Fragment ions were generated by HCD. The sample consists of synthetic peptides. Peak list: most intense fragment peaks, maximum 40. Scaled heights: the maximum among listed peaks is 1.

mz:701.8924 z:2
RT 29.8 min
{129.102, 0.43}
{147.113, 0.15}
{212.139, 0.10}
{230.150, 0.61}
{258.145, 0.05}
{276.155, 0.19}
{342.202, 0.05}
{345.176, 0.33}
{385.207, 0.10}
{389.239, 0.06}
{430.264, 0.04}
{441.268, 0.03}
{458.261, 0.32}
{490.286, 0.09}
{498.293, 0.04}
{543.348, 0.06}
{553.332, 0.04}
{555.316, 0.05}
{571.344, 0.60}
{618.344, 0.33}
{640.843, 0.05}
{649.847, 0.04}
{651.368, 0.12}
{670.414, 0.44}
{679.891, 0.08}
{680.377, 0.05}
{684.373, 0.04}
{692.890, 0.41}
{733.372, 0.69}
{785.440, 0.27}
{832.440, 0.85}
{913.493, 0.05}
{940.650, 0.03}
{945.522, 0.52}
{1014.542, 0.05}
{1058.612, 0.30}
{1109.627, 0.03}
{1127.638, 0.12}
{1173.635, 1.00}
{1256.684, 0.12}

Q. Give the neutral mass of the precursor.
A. 1401.770 Da, i.e. (m/z − 1.00728) × 2.

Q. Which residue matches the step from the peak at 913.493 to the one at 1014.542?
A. The separation is 101.049, consistent with threonine (T) at residue mass 101.048.

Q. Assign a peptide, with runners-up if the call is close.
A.
- TKDLLVDQTIEK	99%

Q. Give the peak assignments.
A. 129.102 (y1-H2O) | 147.113 (y1) | 212.139 (b2-H2O) | 230.150 (b2) | 258.145 (y2-H2O) | 276.155 (y2) | 342.202 (int. DLL) | 345.176 (b3) | 389.239 (y3) | 430.264 (a4) | 441.268 (int. DLLV) | 458.261 (b4) | 490.286 (y4) | 543.348 (a5) | 553.332 (b5-H2O) | 555.316 (b10-H2O++) | 571.344 (b5) | 618.344 (y5) | 651.368 (y11++) | 670.414 (b6) | 692.890 (prec-H2O++) | 733.372 (y6) | 785.440 (b7) | 832.440 (y7) | 913.493 (b8) | 945.522 (y8) | 1014.542 (b9) | 1058.612 (y9) | 1109.627 (b10-H2O) | 1127.638 (b10) | 1173.635 (y10)